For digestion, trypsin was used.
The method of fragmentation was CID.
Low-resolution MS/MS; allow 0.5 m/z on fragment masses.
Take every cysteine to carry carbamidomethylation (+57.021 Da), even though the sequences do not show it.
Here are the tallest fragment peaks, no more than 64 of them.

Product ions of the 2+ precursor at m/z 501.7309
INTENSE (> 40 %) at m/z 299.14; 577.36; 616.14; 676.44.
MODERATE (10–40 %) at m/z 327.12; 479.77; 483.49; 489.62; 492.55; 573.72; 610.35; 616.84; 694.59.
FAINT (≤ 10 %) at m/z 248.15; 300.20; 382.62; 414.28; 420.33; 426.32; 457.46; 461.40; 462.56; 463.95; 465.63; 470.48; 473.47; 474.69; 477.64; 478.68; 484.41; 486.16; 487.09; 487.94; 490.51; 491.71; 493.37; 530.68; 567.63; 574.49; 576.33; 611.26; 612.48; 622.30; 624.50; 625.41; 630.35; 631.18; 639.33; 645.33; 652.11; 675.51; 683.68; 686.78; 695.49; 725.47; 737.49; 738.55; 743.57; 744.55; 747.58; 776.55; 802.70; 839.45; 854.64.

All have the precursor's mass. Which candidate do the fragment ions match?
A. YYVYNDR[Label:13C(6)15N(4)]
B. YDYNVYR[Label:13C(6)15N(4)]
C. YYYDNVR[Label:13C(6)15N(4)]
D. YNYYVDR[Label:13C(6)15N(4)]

Answer: A
Number of matched b and y ions: 8 for A, 2 for B, 5 for C and 4 for D.

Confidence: 98%
Explained peaks: 300.20: y2, 414.28: y3, 577.36: y4, 676.44: y5, 839.45: y6, 327.12: b2, 426.32: b3, 299.14: a2